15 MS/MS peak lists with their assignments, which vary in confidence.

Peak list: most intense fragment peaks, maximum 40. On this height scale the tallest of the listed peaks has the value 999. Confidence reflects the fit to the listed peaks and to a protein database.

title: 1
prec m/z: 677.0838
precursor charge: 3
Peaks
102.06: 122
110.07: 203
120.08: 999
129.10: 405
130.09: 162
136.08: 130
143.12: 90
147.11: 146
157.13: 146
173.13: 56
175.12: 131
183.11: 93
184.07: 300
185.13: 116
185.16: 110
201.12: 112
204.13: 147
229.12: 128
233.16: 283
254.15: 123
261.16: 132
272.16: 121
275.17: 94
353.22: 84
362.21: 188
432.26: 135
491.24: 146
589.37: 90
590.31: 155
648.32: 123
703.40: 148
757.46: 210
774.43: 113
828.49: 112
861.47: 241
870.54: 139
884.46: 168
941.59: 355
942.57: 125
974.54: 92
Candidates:
* LSFKIPAIALLSALVESAGK selected as M+1, probability 0.90
Monoisotopic mass: 2027.2031 Da; Backbone bonds with an ion: 15 of 19; Protein match: Nucleoporin NUP188 (NCU00199, Q7RXM6); Taxon: Neurospora crassa
Ion assignments: 102.06 (Imm-E) | 120.08 (Imm-F) | 129.10 (y1-18) | 130.09 (y1-17) | 147.11 (y1) | 157.13 (int. AI-28) | 173.13 (a2) | 183.11 (b2-18) | 185.13 (int. AI) | 201.12 (b2) | 204.13 (y2) | 229.12 (int. VE) | 254.15 (int. LSA-18) | 272.16 (int. LSA) | 275.17 (y3) | 353.22 (int. PAIA) | 362.21 (y4) | 491.24 (y5) | 589.37 (b5) | 590.31 (y6) | 703.40 (y7) | 757.46 (b7) | 774.43 (y8) | 861.47 (y9) | 870.54 (b8) | 941.59 (b9) | 974.54 (y10)

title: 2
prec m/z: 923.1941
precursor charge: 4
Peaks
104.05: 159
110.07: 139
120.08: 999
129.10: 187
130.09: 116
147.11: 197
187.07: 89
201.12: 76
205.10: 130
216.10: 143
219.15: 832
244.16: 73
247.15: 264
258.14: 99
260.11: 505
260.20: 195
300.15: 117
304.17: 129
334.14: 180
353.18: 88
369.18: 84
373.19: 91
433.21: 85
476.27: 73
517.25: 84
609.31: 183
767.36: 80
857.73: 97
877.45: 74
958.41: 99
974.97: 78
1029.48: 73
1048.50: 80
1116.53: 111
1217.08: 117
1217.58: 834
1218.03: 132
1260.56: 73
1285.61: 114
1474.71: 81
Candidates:
* VFGELSDLSAVHGGSPWGSGTLSGGDGSRQPSESELK selected as M+2, probability 0.90
Monoisotopic mass: 3686.7449 Da; Backbone bonds with an ion: 12 of 36; Protein match: Non-anchored cell wall protein 4 (ncw-4, Q7SHF6); Taxon: Neurospora crassa
Ion assignments: 110.07 (Imm-H) | 120.08 (Imm-F) | 129.10 (y1-18) | 130.09 (y1-17) | 147.11 (y1) | 187.07 (int. GE) | 201.12 (int. LS) | 205.10 (int. FG) | 219.15 (a2) | 247.15 (b2) | 258.14 (int. SAV) | 260.20 (y2) | 300.15 (int. GEL) | 304.17 (b3) | 334.14 (int. FGE) | 433.21 (b4) | 476.27 (y4) | 609.31 (y11(2+)) | 767.36 (y15(2+)) | 974.97 (y20(2+)) | 1116.53 (y22(2+)) | 1217.08 (y25(2+)) | 1217.58 (y25(2+) 13C) | 1285.61 (y26(2+))

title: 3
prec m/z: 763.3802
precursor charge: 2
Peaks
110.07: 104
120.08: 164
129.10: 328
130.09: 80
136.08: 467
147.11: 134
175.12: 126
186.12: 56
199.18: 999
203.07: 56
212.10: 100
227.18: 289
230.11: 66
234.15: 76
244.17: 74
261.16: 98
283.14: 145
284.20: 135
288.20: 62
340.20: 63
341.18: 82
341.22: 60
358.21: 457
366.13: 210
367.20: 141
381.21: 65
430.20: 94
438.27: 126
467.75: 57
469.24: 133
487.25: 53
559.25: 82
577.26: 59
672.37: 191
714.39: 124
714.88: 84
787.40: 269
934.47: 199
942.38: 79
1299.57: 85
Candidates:
* LISDYFN[+0.9840]GKEPNK, probability 0.99
Monoisotopic mass: 1524.7460 Da; Backbone bonds with an ion: 8 of 12; Protein match: Heat shock 70 kDa protein (hsps-1, Q01233); Taxon: Neurospora crassa
Ion assignments: 120.08 (Imm-F) | 129.10 (y1-18) | 130.09 (y1-17) | 136.08 (Imm-Y) | 147.11 (y1) | 186.12 (int. GK) | 199.18 (a2) | 203.07 (int. SD) | 212.10 (int. PN) | 227.18 (b2) | 261.16 (y2) | 340.20 (y3-18) | 341.18 (y3-17) | 358.21 (y3) | 366.13 (int. SDY) | 430.20 (int. N[+0.9840]GKE) | 469.24 (y4-18) | 487.25 (y4) | 672.37 (y6) | 787.40 (y7) | 934.47 (y8)

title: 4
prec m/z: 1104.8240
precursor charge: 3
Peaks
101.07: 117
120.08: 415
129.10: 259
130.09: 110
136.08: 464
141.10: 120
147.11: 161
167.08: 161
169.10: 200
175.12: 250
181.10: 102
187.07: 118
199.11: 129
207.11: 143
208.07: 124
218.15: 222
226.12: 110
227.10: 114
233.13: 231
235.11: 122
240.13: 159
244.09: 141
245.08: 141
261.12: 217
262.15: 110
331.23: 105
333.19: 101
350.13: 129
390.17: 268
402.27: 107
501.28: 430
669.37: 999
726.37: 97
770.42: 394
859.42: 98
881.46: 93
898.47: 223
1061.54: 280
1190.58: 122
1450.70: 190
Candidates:
* YADEDQSGDALFALS[+79.9663]PTPYEYQTPAPAASR selected as M+1, probability 0.50
* YADEDQSGDALFALSPT[+79.9663]PYEYQTPAPAASR selected as M+1, probability 0.35
Protein match: Uncharacterized protein (NCU03681, Q1K809); Taxon: Neurospora crassa
Ion assignments for the first candidate: 101.07 (Imm-Q) | 120.08 (Imm-F) | 136.08 (Imm-Y) | 141.10 (int. PA-28) | 169.10 (int. PA) | 175.12 (y1) | 181.10 (int. PT-18) | 187.07 (int. AD) | 199.11 (int. PT) | 207.11 (a2) | 233.13 (int. PY-28) | 235.11 (b2) | 240.13 (int. APA) | 244.09 (int. DQ) | 245.08 (int. DE) | 261.12 (int. PY) | 262.15 (y2) | 333.19 (y3) | 350.13 (b3) | 390.17 (int. PYE) | 501.28 (y5) | 669.37 (y7) | 770.42 (y8) | 859.42 (y16-98(2+)) | 881.46 (y9-17) | 898.47 (y9) | 1061.54 (y10) | 1190.58 (y11) | 1450.70 (y13)

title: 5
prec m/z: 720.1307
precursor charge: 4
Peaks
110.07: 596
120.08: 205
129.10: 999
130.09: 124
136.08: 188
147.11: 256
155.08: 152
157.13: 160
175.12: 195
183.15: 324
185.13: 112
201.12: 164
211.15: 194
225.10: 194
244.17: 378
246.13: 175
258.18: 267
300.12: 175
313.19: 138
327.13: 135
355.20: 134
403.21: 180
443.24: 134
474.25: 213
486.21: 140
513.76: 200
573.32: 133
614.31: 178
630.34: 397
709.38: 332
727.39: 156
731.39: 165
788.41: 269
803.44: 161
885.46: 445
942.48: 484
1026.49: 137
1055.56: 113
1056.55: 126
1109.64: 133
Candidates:
* HSNFKLPSDPSKPIIC[+57.0215]IGPGTGVAPMR selected as M+1, probability 0.99
Monoisotopic mass: 2875.4837 Da; Backbone bonds with an ion: 15 of 26; Protein match: NADPH--cytochrome P450 reductase (cprA, Q7SEI4); Taxon: Neurospora crassa
Ion assignments: 110.07 (Imm-H) | 120.08 (Imm-F) | 155.08 (int. GP) | 175.12 (y1) | 183.15 (int. LP-28) | 211.15 (int. LP) | 225.10 (b2) | 300.12 (int. PSD) | 313.19 (int. PSK) | 355.20 (b6-18(2+)) | 403.21 (y3) | 443.24 (y9(2+)) | 474.25 (y4) | 486.21 (b4) | 513.76 (b9(2+)) | 573.32 (y5) | 614.31 (b5) | 630.34 (y6) | 709.38 (b6-18) | 727.39 (b6) | 731.39 (y7) | 788.41 (y8) | 885.46 (y9) | 942.48 (y10) | 1055.56 (y11)

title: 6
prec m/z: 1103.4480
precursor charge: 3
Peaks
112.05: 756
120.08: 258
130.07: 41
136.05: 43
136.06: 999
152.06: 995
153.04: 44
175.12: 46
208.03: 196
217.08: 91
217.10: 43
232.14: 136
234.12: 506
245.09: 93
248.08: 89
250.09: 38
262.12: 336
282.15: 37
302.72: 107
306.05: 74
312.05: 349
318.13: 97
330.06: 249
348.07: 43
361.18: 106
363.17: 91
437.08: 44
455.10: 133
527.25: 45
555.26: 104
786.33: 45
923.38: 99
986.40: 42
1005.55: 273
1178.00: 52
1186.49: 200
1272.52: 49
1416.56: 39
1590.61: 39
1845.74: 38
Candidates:
* NFTDTSTAPTTTGS[+79.9663]PSASSSGGGGGGGGSC[+57.0215]AGHEGR selected as M+1, probability 0.85
Monoisotopic mass: 3306.3117 Da; Backbone bonds with an ion: 11 of 35; Protein match: Peroxisomal membrane protein PEX31 (pex31, V5IKX2); Taxon: Neurospora crassa
Ion assignments: 120.08 (Imm-F) | 175.12 (y1) | 232.14 (y2) | 234.12 (a2) | 245.09 (b2-17) | 262.12 (b2) | 318.13 (int. TDT) | 361.18 (y3) | 363.17 (b3) | 555.26 (y5) | 786.33 (y7) | 923.38 (y22(2+)) | 986.40 (y24-98(2+)) | 1186.49 (y28-98(2+)) | 1272.52 (y15) | 1416.56 (y17) | 1590.61 (y19) | 1845.74 (y22)

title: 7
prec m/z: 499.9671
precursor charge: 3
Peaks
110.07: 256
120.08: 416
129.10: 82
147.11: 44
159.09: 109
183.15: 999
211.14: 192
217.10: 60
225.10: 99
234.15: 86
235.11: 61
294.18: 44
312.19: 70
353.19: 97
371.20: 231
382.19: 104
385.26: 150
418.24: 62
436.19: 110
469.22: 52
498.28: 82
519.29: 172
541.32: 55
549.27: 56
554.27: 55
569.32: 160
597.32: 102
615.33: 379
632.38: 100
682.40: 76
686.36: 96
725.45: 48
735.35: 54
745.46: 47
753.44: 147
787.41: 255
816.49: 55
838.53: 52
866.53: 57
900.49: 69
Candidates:
* RVNQAIALLTTGAR[+14.0157], probability 0.85
Monoisotopic mass: 1496.8787 Da; Backbone bonds with an ion: 7 of 13; Protein match: Small ribosomal subunit protein uS7 (rps-5, Q7RVI1); Taxon: Neurospora crassa
Ion assignments: 120.08 (b2-17(2+)) | 353.19 (b3-17) | 418.24 (y4) | 498.28 (b4) | 519.29 (y5) | 541.32 (a5) | 569.32 (b5) | 632.38 (y6) | 682.40 (b6) | 725.45 (a7) | 745.46 (y7) | 753.44 (b7) | 816.49 (y8) | 838.53 (a8) | 866.53 (b8)

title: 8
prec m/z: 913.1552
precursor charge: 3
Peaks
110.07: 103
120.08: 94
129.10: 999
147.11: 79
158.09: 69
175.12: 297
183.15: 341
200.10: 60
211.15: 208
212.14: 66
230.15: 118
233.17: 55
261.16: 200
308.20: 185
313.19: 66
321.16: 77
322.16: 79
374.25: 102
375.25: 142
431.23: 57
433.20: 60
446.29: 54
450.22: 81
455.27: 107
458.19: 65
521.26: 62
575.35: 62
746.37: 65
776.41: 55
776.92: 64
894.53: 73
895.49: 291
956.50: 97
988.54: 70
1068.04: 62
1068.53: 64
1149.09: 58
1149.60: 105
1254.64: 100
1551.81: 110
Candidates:
* TKPIYGLQFHPEVTHSQNGTQLLK selected as M+1, probability 0.85
Monoisotopic mass: 2735.4395 Da; Backbone bonds with an ion: 6 of 23; Protein match: GMP synthase [glutamine-hydrolyzing] (gua-3, Q7S4T9); Taxon: Neurospora crassa
Ion assignments: 110.07 (Imm-H) | 120.08 (Imm-F) | 129.10 (y1-18) | 147.11 (y1) | 212.14 (b2-18) | 230.15 (b2) | 776.41 (y14(2+)) | 776.92 (y14(2+) 13C) | 988.54 (y9) | 1068.04 (b19(2+)) | 1149.09 (y20(2+)) | 1149.60 (y20(2+) 13C) | 1551.81 (y14)

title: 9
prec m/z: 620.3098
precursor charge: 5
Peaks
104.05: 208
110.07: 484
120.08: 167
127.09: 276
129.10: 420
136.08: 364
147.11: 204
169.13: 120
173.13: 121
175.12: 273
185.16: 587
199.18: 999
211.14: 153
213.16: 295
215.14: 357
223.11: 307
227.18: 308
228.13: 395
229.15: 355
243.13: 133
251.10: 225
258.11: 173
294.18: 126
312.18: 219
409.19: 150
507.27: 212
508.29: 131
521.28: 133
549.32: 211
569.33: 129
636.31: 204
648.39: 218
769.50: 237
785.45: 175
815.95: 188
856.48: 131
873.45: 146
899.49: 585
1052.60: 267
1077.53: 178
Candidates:
* VLAADATAHANSGHPGAPMGM[+15.9949]APVAHVLFNR selected as M+1, probability 0.30
* VLAADATAHANSGHPGAPM[+15.9949]GMAPVAHVLFNR selected as M+1, probability 0.20
* VLAADATAHAN[+0.9840]SGHPGAPM[+15.9949]GMAPVAHVLFNR, probability 0.05
Ion assignments for the first candidate: 104.05 (Imm-M) | 110.07 (Imm-H) | 120.08 (Imm-F) | 175.12 (y1) | 185.16 (a2) | 213.16 (b2) | 258.11 (int. AAD) | 549.32 (y4) | 648.39 (y5) | 785.45 (y6) | 856.48 (y7) | 1052.60 (y9)

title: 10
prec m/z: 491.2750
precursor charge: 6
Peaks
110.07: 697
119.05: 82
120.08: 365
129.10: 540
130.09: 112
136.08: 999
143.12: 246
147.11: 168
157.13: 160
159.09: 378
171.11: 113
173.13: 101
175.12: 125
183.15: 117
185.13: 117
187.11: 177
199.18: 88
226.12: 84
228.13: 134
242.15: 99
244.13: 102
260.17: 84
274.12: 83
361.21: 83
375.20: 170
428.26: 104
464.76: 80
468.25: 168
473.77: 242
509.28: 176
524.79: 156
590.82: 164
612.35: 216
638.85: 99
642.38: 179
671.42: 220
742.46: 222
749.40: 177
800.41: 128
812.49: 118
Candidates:
* RLSAPSHWLLDKLSGVYAPRPSAGPHK selected as M+2, probability 0.90
Monoisotopic mass: 2939.5882 Da; Backbone bonds with an ion: 10 of 26; Protein match: 40S ribosomal protein S4 (NCU02181, Q7SE03); Taxon: Neurospora crassa
Ion assignments: 110.07 (Imm-H) | 129.10 (y1-18) | 130.09 (y1-17) | 136.08 (Imm-Y) | 147.11 (y1) | 159.09 (Imm-W) | 226.12 (int. AGP) | 244.13 (int. DK) | 375.20 (b7(2+)) | 428.26 (b4) | 464.76 (y9-18(2+)) | 468.25 (b8(2+)) | 473.77 (y9(2+)) | 509.28 (y5) | 524.79 (b9(2+)) | 590.82 (y11(2+)) | 612.35 (b6) | 638.85 (b11(2+)) | 749.40 (b7)

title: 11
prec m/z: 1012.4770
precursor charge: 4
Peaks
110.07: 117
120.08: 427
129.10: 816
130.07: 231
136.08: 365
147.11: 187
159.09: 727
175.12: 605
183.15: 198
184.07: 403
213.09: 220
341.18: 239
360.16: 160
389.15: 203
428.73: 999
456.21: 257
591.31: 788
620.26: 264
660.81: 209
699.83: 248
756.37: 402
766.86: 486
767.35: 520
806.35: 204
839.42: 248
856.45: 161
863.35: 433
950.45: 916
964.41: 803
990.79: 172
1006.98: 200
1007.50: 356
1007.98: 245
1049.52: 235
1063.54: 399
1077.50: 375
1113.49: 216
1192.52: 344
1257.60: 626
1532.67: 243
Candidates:
* RVMRPTDIPDC[+57.0215]GLLC[+57.0215]DLLWSDPDKDITGWSENDR selected as M+1, probability 0.90
Monoisotopic mass: 4044.8768 Da; Backbone bonds with an ion: 16 of 33; Protein match: Serine/threonine-protein phosphatase PP1 (pph-3, Q9UW86); Taxon: Neurospora crassa
Ion assignments: 120.08 (b2-17(2+)) | 159.09 (Imm-W) | 175.12 (y1) | 213.09 (int. PD) | 341.18 (int. PDK) | 389.15 (int. LC[+57.0215]D) | 428.73 (b7(2+)) | 456.21 (int. DPDK) | 591.31 (b10(2+)) | 620.26 (y5) | 660.81 (y11(2+)) | 699.83 (b12(2+)) | 756.37 (b13(2+)) | 766.86 (y13(2+)) | 806.35 (y6) | 839.42 (b7-17) | 856.45 (b7) | 863.35 (y7) | 950.45 (b16(2+)) | 964.41 (y8) | 1006.98 (b17(2+)) | 1007.98 (precursor-17(4+)) | 1063.54 (b18(2+)) | 1077.50 (y9) | 1192.52 (y10) | 1257.60 (b21(2+)) | 1532.67 (y13)

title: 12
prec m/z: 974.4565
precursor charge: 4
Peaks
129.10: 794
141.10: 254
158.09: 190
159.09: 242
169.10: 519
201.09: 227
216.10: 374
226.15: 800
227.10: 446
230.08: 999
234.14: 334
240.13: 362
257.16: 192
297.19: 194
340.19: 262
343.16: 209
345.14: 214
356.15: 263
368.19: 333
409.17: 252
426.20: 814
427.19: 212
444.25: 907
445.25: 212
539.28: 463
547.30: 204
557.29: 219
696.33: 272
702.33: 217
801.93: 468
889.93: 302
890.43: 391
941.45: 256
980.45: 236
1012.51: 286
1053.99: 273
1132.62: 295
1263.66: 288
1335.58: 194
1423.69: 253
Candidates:
* DNLTLWTSSEAEAPAAQGEAAPEEPKADAPAAEEPKAE selected as M+3, probability 0.85
* DNLTLWTSSEAEAPAAQ[+0.9840]GEAAPEEPKADAPAAEEPKAE selected as M+2, probability 0.05
Monoisotopic mass: 3890.7970 Da; Backbone bonds with an ion: 10 of 37; Protein match: 14-3-3 family protein 7 (nfh-2, Q7RVK6); Taxon: Neurospora crassa
Ion assignments for the first candidate: 159.09 (Imm-W) | 201.09 (y2-18) | 230.08 (b2) | 240.13 (int. APA) | 297.19 (int. PKA) | 343.16 (b3) | 356.15 (int. PEE) | 368.19 (int. PAAQ) | 426.20 (b4-18) | 444.25 (y4) | 539.28 (b5-18) | 557.29 (b5) | 702.33 (y6) | 889.93 (y17(2+)) | 890.43 (y17(2+) 13C) | 941.45 (y9) | 1012.51 (y10) | 1053.99 (y21(2+)) | 1423.69 (y14)

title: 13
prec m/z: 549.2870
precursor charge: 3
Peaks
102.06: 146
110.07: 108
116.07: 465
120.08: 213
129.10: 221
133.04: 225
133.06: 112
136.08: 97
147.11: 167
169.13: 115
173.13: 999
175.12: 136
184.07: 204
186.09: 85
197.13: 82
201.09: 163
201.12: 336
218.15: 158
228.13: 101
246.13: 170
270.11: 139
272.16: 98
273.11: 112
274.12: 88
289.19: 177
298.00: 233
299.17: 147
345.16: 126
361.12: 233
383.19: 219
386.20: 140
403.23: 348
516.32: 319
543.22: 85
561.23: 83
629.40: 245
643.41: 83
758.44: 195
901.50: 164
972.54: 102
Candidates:
* SIAEC[+57.0215]LAE[+14.0157]ELINAAK, probability 0.80
* SIAEC[+57.0215]LAEE[+14.0157]LINAAK, probability 0.05
Protein match: Small ribosomal subunit protein uS7 (rps-5, Q7RVI1); Taxon: Neurospora crassa
Ion assignments for the first candidate: 102.06 (Imm-E) | 129.10 (y1-18) | 133.04 (Imm-C(cam)) | 147.11 (y1) | 173.13 (a2) | 186.09 (int. NA) | 201.09 (int. AE) | 201.12 (b2) | 218.15 (y2) | 228.13 (int. IN) | 246.13 (int. C[+57.0215]L-28) | 272.16 (b3) | 273.11 (int. E[+14.0157]E) | 274.12 (int. C[+57.0215]L) | 289.19 (y3) | 299.17 (int. INA) | 345.16 (int. C[+57.0215]LA) | 361.12 (int. AEC[+57.0215]) | 383.19 (b4-18) | 386.20 (y4-17) | 403.23 (y4) | 516.32 (y5) | 543.22 (b5-18) | 561.23 (b5) | 629.40 (y6) | 758.44 (y7) | 901.50 (y8) | 972.54 (y9)

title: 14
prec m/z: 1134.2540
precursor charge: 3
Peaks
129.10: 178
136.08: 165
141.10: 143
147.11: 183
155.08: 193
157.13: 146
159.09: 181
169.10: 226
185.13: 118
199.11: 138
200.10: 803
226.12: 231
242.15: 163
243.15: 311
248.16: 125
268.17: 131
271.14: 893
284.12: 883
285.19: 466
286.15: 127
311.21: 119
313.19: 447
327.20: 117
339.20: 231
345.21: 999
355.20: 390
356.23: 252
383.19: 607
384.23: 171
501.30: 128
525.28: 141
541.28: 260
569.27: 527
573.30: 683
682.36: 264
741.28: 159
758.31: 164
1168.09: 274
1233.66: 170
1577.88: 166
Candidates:
* AGAIAPADVWIPAGNTGMEPGKTSFFQALGVPTK selected as M+1, probability 0.90
Monoisotopic mass: 3398.7333 Da; Backbone bonds with an ion: 9 of 33; Protein match: Large ribosomal subunit protein uL10 (p0, Q96TJ5); Taxon: Neurospora crassa
Ion assignments: 129.10 (y1-18) | 147.11 (y1) | 159.09 (Imm-W) | 200.10 (b3) | 226.12 (int. PAG) | 242.15 (y5-18(2+)) | 248.16 (y2) | 284.12 (int. PAD) | 285.19 (a4) | 313.19 (b4) | 327.20 (y3-18) | 339.20 (int. IPAG) | 345.21 (y3) | 355.20 (int. GVPT) | 383.19 (int. PADV) | 501.30 (y5) | 569.27 (int. PADVW) | 682.36 (int. PADVWI) | 1168.09 (y23(2+)) | 1233.66 (b13) | 1577.88 (y15)

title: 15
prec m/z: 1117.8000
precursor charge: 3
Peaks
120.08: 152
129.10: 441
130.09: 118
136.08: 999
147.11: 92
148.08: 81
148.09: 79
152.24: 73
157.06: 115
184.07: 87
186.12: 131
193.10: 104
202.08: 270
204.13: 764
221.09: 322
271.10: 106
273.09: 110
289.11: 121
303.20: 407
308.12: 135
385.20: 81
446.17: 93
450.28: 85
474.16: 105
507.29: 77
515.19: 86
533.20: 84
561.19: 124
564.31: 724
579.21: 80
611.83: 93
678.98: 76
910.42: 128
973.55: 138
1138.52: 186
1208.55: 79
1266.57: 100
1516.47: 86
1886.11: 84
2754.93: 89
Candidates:
* YGSSNSYGSSNNNSYGSDNKQNNSSGDGGFVGK selected as M+2, probability 0.40
* YGSSN[+0.9840]SYGSSNNNSYGSDNKQNNSSGDGGFVGK selected as M+1, probability 0.15
* YGSSNSYGSSNNNSYGSDN[+0.9840]KQNNSSGDGGFVGK selected as M+1, probability 0.10
* YGSSNSYGSSNNN[+0.9840]SYGSDNKQNNSSGDGGFVGK selected as M+1, probability 0.10
Ion assignments for the first candidate: 120.08 (Imm-F) | 129.10 (y1-18) | 130.09 (y1-17) | 136.08 (Imm-Y) | 147.11 (y1) | 184.07 (int. SN-18) | 186.12 (y2-18) | 193.10 (a2) | 202.08 (int. SN) | 204.13 (y2) | 221.09 (b2) | 271.10 (int. SSN-18) | 289.11 (int. SSN) | 303.20 (y3) | 308.12 (b3) | 507.29 (y5) | 564.31 (y6) | 579.21 (b6-17) | 910.42 (y10) | 1138.52 (y12) | 1266.57 (y13)

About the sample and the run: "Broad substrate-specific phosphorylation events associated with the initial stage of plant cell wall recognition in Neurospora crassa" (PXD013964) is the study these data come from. Organism(s): Neurospora crassa. Digestion enzyme: trypsin. Analysis was carried out on Q Exactive.